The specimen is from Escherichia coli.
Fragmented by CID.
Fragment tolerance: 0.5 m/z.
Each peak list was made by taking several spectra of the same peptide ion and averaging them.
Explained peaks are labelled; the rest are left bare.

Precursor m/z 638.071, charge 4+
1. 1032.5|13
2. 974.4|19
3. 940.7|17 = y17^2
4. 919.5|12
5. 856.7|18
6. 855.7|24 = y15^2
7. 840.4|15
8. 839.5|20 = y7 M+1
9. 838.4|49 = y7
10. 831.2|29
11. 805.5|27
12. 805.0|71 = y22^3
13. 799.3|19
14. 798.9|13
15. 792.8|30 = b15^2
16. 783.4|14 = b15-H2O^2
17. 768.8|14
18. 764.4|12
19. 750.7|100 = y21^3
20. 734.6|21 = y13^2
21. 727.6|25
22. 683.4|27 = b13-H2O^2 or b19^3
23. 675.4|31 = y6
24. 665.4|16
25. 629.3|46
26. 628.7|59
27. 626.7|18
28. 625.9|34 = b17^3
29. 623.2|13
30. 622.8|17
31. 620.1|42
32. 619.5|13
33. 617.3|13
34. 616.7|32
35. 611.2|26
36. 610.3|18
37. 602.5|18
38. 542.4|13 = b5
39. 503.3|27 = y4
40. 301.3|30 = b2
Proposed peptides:
1) HYGALQGLNKAETAEKYGDEQVK 99%
Calculated mass: 2548.2558 Da
Explained intensity: 48%
Bond coverage: 10 of 22
Protein: 2,3-bisphosphoglycerate-dependent phosphoglycerate mutase (gpmA, P62707)